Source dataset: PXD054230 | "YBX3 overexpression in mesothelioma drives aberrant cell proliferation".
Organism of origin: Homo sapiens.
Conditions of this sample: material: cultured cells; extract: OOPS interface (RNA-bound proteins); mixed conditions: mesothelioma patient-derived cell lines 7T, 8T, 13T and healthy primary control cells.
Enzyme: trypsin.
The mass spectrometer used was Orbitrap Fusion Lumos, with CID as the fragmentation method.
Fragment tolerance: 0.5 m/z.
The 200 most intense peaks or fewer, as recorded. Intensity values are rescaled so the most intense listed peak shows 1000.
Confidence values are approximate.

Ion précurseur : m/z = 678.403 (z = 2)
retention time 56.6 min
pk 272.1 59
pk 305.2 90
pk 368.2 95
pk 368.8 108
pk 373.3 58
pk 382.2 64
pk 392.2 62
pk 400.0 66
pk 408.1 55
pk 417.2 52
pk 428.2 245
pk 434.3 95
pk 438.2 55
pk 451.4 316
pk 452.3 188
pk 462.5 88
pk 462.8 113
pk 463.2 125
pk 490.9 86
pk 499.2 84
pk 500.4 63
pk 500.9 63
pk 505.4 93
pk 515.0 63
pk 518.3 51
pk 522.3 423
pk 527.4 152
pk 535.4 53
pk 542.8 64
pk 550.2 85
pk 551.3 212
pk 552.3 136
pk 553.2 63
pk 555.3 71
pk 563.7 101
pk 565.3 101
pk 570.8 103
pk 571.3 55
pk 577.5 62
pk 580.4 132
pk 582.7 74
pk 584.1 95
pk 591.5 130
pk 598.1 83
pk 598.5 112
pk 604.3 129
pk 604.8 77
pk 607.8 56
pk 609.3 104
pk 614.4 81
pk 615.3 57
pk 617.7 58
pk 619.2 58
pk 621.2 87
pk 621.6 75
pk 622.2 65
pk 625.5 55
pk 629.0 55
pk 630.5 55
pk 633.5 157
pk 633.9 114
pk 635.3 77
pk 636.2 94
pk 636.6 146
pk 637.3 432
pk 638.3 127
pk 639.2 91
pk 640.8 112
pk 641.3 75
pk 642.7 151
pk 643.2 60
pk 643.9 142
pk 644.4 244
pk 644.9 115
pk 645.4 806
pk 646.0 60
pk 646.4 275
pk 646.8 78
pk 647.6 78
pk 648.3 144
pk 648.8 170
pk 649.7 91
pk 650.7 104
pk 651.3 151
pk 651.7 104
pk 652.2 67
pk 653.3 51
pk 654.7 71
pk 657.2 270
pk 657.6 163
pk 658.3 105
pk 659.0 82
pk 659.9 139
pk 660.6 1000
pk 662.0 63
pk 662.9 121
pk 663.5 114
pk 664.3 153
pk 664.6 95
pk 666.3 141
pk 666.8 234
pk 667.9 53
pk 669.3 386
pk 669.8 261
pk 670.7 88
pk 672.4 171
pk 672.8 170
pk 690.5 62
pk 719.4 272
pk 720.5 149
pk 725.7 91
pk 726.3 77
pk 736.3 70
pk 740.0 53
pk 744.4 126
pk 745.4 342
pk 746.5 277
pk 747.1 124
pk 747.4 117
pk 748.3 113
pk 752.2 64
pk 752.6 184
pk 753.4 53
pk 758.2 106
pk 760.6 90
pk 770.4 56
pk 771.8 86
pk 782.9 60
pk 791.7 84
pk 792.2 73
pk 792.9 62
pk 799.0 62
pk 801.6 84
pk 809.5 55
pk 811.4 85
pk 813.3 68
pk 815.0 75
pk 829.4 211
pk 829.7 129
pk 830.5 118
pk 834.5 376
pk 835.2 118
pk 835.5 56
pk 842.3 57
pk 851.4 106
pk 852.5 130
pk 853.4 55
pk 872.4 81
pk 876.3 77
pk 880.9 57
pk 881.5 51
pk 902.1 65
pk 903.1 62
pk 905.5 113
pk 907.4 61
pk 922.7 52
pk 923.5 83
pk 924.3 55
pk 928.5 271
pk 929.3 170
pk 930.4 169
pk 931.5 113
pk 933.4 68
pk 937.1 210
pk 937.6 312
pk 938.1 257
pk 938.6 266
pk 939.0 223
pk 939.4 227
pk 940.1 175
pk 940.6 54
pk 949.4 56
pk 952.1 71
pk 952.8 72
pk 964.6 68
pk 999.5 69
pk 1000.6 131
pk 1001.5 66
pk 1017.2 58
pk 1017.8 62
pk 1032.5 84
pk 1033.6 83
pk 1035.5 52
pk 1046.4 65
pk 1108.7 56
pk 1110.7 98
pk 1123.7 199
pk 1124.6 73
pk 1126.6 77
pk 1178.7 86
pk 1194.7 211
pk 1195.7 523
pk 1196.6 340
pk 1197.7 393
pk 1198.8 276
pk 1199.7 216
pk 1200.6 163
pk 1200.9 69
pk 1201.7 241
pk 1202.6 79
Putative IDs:
1. (+304.21)-SLVDDAK(+304.21) (probable)
Modifications: a TMTpro tag on the N-terminus and a TMTpro tag on K7
Chemical formula: C47[13C]14H104N10[15N]4O19
Monoisotopic mass: 1354.7953 Da
Matched intensity: 12%
Bonds covered: 6 of 6
Protein match: Oncostatin-M-specific receptor subunit beta (OSMR, Q99650)
Organism: Homo sapiens
Neutral mass: 1354.791 Da
Order taken from the database: none
Ions assigned: 392.2 b1, 434.3 y1-NH3, 451.4 y1, 505.4 b2, 522.3 y2, 604.3 b3, 637.3 y3, 638.3 y3 iso1, 669.3 precursor-H2O²⁺, 719.4 b4, 720.5 b4 iso1, 834.5 b5, 851.4 y5, 905.5 b6, 964.6 y6